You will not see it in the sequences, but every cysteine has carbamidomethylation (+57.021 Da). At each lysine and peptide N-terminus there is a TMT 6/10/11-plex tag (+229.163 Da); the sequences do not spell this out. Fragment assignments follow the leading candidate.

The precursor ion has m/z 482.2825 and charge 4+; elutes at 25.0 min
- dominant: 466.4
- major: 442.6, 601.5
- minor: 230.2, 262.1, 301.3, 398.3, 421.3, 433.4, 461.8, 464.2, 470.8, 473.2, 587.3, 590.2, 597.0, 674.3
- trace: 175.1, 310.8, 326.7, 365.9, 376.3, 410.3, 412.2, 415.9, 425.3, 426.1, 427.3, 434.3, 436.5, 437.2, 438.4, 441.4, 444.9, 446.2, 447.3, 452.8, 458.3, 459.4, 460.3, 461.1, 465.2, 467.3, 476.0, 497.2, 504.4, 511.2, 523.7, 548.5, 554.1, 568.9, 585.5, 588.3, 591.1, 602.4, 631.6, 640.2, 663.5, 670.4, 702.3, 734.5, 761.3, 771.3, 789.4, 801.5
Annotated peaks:
376.3,y1
601.5,y3
548.5,y5^2
597.0,y6^2
458.3,b2
587.3,b3
734.5,b4
663.5,b7^2
442.6,b7^3
588.3,b3 isotope
602.4,y3 isotope
Interpretation: VEEM(+15.99)PHKPQK
ID confidence: 98%
Elemental formula: C77[13C]12H147N18[15N]3O23S; Explained intensity: 20%; Cleavages seen: 6 of 9; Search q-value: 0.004; Protein's organism: Homo sapiens; Neutral mass: 1925.101 Da; Order not shown by the fragments: V1-E2, H6-K7, P8-Q9

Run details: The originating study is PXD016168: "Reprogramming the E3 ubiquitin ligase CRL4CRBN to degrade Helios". The sample derives from Homo sapiens. Experimental condition: run type: fraction series; strain: Jurkat; material: cells; health: T-cell acute lymphoblastic leukemia cell line; time: 4 hours; tmt channels: vehicle (DMSO) x3, ALV1 1 µM, ALV2 1 µM; fraction: 13. Proteins were proteolysed with trypsin. The instrument was Orbitrap Fusion Lumos, and the fragmentation method was CID. Fragment tolerance: 0.5 m/z.